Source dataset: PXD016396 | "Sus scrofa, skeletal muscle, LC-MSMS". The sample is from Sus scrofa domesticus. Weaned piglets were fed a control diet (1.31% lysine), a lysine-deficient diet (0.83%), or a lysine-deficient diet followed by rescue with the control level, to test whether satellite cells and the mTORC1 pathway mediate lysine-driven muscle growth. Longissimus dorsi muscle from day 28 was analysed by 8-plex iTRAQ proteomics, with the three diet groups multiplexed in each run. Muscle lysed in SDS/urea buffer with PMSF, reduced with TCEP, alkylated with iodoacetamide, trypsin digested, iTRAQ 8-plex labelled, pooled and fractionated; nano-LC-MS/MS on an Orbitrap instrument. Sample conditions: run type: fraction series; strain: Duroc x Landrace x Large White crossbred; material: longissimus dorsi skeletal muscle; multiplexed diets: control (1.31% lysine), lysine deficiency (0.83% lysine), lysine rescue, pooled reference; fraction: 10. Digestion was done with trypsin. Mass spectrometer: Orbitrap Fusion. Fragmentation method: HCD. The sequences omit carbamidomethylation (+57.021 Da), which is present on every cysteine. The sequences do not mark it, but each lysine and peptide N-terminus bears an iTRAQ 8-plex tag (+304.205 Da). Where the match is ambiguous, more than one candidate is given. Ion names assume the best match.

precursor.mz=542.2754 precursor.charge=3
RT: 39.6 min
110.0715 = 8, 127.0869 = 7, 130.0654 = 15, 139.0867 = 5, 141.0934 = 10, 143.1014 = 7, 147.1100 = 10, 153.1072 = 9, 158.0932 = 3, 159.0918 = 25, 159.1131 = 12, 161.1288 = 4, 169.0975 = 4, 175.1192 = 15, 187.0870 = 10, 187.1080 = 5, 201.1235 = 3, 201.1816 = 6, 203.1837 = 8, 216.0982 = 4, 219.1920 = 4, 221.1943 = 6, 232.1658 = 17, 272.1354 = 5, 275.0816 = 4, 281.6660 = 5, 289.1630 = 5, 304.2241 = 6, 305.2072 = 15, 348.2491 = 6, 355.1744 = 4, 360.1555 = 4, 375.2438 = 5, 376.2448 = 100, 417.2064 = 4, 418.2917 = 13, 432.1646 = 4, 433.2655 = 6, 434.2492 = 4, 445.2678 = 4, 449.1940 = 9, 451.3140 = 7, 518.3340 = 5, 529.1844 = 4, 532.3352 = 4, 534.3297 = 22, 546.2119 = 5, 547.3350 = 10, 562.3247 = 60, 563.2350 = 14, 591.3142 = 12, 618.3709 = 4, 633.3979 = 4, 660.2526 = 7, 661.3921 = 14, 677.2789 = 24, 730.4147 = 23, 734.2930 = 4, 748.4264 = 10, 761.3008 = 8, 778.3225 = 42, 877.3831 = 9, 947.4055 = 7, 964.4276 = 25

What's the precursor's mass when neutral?
Computed: 1623.804 Da. Method: (m/z − 1.00728) × 3.

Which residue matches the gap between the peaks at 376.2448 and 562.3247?
Taking the difference yields 186.0799, in agreement with tryptophan (W), residue mass 186.0793.

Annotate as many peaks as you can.
b1: 376.2448
b2: 562.3247
y6: 778.3225
y8: 964.4276
imm. W: 159.0918
y5: 677.2789
b4-H2O: 730.4147
a2: 534.3297
y1: 175.1192
y4: 563.2350
b3: 661.3921
int. VS-CO: 159.1131
b4: 748.4264
y3: 449.1940
y7: 877.3831
y6-NH3: 761.3008
y8-NH3: 947.4055
y5-NH3: 660.2526
a1: 348.2491
int. VS: 187.1080
y4-NH3: 546.2119
y2-NH3: 272.1354
y2: 289.1630
int. TN: 216.0982
y3-NH3: 432.1646
int. NC: 275.0816
int. VS-H2O: 169.0975
a3: 633.3979
y1-NH3: 158.0932
int. VT: 201.1235

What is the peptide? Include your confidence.
  AWVSVTNNCNR	0.99

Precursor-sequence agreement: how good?
Taking 542.2771 as the calculated m/z, the error equals -3.1 ppm.

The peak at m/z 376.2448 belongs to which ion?
The peak at m/z 376.2448 comes from b1, that is, the first residue (A), charge 1+.

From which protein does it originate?
Titin (A0A480SN35), residues 21098 to 21108; it is shared, with other genes numbering 18.

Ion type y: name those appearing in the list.
y1, y2, y3, y4, y5, y6, y7 and y8.